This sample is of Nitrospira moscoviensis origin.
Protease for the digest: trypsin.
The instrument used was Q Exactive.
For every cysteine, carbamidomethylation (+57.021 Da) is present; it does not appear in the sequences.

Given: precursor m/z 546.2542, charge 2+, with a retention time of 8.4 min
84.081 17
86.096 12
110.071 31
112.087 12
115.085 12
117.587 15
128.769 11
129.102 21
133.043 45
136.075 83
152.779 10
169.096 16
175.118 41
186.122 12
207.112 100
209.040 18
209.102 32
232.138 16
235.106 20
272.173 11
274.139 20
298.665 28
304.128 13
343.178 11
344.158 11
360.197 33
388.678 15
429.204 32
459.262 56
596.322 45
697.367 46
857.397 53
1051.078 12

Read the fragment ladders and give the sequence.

At charge 2+, a precursor m/z of 546.2542 gives a neutral mass of 1090.494 Da.

The y ions, taken from the C-terminus, build up from water plus a proton (19.018):
y1 175.118: +156.100 = R
y2 232.138: +57.020 = G
y3 360.197: +128.059 = Q
y4 459.262: +99.065 = V
y5 596.322: +137.060 = H
y6 697.367: +101.045 = T
y7 857.397: +160.030 = C(+57.02)
End of the y ladder to MH+: 234.10 = maybe A + Y, or F + S, or H + P; order not shown

Reading, N- to C-terminus: [234.10]CTHVQGR (unresolved stretches are given as masses).

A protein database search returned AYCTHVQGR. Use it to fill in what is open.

234.10: AY, 234.100 by calculation
Whole peptide: calculated 1090.498 Da, measured 1090.494.

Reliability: 99%
Peaks accounted for: 110.071 = imm H, 112.087 = imm R-NH3, 133.043 = imm C(cam), 136.075 = imm Y, 175.118 = y1, 207.112 = a2, 232.138 = y2, 235.106 = b2, 298.665 = y5++, 360.197 = y3, 429.204 = y7++, 459.262 = y4, 596.322 = y5, 697.367 = y6, 857.397 = y7